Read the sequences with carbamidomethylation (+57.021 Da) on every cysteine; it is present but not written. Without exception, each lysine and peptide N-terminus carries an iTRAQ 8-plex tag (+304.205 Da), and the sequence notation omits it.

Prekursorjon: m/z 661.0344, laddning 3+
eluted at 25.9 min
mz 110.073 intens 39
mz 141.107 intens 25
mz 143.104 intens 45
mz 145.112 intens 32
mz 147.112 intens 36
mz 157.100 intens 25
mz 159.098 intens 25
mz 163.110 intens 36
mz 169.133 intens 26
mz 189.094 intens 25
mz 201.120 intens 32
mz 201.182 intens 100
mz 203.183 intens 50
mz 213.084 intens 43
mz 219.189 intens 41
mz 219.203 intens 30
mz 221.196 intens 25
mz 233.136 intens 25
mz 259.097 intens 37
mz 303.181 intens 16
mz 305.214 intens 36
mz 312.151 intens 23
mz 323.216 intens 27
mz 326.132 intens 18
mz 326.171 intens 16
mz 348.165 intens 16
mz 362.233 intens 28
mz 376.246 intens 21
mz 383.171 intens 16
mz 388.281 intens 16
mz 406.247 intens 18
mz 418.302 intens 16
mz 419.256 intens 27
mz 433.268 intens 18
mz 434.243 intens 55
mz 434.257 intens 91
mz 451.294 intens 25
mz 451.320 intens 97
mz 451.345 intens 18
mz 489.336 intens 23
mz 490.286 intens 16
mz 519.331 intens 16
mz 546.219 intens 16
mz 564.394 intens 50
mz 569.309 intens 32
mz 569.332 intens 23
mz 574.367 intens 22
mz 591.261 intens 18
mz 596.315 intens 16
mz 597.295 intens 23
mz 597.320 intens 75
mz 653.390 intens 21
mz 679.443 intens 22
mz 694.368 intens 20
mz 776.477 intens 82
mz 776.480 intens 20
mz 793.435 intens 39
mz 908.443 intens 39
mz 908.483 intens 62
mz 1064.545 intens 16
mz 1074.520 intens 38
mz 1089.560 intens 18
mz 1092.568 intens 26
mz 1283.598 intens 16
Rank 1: EYPVDPSLPDIK
Probability correct: 0.99
Modified residues: only the fixed ones
Explained intensity: 29%
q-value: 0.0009
Precursor neutral mass: 1980.081 Da
Residues the ladder does not order: P6-S7, P9-D10
Assignments: whole tag at 305.214, LPD internal at 326.171, b1 at 434.257, y1 at 451.320, y2 at 564.394, a2 at 569.332, b2 at 597.320, b3 at 694.368, y4 at 776.480, b4 at 793.435, b5 at 908.483, b7-H2O at 1074.520, b7 at 1092.568

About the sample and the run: The specimen is from Arachis hypogaea. Recorded for this sample: run type: fraction series; material: shell; extract: high-pH reversed-phase peptide fraction; itraq channels: mixed treatment conditions. The digesting enzyme was trypsin. Data were collected on TripleTOF 5600.